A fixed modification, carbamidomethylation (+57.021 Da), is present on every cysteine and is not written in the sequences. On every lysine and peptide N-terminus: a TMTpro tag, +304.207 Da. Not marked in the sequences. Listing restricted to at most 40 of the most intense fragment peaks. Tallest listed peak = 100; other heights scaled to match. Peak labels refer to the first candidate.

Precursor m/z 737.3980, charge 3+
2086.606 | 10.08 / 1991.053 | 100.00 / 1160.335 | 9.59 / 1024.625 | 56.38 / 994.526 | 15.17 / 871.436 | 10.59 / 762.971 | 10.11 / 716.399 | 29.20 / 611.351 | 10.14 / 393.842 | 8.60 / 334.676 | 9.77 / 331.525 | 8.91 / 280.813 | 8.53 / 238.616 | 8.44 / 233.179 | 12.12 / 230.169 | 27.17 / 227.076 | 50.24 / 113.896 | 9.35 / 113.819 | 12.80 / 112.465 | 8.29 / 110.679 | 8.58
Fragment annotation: 611.351 -> y2, 871.436 -> y4, 1024.625 -> b4
Best candidate: AKTDAPM(ox)MECK
Confidence in the match: probable, 85%
Close rivals: AKTDAPMM(ox)ECK, outside chance, 5%
Too few site-determining ions to place the modification firmly.
Mods: oxidation on M7; Backbone bonds with an ion: 3 of 10; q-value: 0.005; Neutral mass: 2209.172 Da

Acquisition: Digestion protease: trypsin. Instrument of acquisition: Orbitrap Exploris 480. These are deconvoluted peaks, so an ion of higher charge, the precursor included, can appear at its 1+ m/z.